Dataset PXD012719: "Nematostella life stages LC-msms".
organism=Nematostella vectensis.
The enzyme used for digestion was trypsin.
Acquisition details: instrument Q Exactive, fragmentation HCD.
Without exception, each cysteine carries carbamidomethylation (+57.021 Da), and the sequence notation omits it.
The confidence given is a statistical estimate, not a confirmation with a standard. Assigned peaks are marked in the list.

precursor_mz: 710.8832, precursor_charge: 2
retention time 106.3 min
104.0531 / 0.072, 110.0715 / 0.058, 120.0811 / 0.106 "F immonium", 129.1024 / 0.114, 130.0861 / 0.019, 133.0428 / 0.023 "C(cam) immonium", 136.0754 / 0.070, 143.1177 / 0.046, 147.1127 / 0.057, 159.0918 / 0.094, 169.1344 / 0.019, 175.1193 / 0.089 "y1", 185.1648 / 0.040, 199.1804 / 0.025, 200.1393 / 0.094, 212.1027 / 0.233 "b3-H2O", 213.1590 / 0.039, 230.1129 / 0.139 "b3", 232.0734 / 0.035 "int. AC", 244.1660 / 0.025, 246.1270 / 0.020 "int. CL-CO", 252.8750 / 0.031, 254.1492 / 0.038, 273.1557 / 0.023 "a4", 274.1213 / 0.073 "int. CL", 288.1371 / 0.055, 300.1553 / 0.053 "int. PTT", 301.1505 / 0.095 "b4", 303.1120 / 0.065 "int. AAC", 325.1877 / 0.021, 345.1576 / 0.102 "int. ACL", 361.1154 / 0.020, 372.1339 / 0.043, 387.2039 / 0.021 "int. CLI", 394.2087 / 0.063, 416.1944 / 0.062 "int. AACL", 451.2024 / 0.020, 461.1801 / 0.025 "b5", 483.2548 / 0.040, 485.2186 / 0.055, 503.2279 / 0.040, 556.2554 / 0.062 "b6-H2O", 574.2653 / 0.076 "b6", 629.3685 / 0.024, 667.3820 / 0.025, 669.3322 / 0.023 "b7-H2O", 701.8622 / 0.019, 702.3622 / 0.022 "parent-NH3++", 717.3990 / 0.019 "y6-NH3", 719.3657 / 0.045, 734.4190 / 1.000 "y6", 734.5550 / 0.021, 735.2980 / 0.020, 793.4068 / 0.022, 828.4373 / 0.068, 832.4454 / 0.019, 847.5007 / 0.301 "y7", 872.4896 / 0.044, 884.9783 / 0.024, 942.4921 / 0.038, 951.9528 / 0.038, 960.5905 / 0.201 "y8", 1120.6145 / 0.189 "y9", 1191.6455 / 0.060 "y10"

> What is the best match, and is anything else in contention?
ASAACLIPTTFLR, 0.99

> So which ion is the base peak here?
The signal at m/z 734.4190 corresponds to y6, namely the last 6 residues (PTTFLR), charge 1+.

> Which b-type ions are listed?
b3, b4, b5 and b6.

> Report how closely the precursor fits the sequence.
That is an error of -1.8 ppm, since the calculated m/z is 710.8845.

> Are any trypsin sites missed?
No site was missed.